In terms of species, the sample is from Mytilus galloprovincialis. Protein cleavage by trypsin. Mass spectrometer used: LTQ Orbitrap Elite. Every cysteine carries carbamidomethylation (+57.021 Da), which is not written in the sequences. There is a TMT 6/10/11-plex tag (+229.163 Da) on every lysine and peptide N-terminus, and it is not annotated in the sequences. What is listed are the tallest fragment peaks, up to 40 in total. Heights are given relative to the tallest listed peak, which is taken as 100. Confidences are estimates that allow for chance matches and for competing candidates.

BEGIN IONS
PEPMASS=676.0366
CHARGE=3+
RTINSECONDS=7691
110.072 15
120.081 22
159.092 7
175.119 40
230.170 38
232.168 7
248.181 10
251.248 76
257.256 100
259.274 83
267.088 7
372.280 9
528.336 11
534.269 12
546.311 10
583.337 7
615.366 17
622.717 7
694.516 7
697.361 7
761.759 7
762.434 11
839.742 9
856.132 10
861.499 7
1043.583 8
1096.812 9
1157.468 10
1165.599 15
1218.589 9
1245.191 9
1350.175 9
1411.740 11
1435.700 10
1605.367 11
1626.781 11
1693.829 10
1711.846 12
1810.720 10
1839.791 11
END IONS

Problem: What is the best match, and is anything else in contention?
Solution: GLQSFVNCKPFDR
Estimated probability: 0.99

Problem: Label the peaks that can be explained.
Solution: 120.081 -> immonium F, 175.119 -> y1, 230.170 -> whole tag, 372.280 -> a2, 528.336 -> b3, 534.269 -> y4, 615.366 -> b4, 697.361 -> y9-H2O++, 762.434 -> b5, 861.499 -> b6, 1165.599 -> y7, 1411.740 -> y9